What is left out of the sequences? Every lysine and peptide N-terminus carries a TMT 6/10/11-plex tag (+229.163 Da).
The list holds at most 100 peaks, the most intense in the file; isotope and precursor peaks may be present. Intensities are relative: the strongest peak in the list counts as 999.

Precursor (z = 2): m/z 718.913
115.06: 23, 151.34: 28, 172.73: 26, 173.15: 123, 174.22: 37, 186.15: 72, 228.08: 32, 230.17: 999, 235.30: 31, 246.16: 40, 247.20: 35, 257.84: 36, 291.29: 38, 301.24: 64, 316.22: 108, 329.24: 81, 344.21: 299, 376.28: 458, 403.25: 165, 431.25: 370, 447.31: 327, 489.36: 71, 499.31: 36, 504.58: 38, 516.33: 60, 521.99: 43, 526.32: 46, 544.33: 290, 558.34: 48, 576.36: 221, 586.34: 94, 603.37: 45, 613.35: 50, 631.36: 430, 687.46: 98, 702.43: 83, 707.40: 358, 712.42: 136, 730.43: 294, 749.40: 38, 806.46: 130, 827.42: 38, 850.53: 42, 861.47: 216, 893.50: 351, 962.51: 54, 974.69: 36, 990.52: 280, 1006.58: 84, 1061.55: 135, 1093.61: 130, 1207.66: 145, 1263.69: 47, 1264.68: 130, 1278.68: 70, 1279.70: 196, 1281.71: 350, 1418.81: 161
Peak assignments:
mz,ion
376.28,y1 +K
447.31,y2 +A
576.36,y3 +E
707.40,y4 +M
806.46,y5 +V
893.50,y6 +S
1006.58,y7 +L
1093.61,y8 +S
344.21,b1 +N
431.25,b2 +S
544.33,b3 +L
631.36,b4 +S
730.43,b5 +V
861.47,b6 +M
990.52,b7 +E
1061.55,b8 +A
558.34,y3-H2O
526.32,b3-H2O
613.35,b4-H2O
712.42,b5-H2O
316.22,a1
403.25,a2
516.33,a3
603.37,a4
702.43,a5
962.51,a7
230.17,intact tag
Sequence: NSLSVMEAK (confidence 0.99)
Calculated monoisotopic mass: 1435.8110 Da; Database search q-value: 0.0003; Source protein: Alanine--tRNA ligase (AARS1, A0A8P0TIT8); Protein positions: 772-780; Protein's organism: Canis lupus; Neutral mass: 1435.811 Da

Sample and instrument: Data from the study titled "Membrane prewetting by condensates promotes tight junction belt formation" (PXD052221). Biological source: Canis lupus familiaris. The sample: strain: MDCK-II. Peptides were produced with trypsin as the protease. Instrument: Orbitrap Fusion Lumos.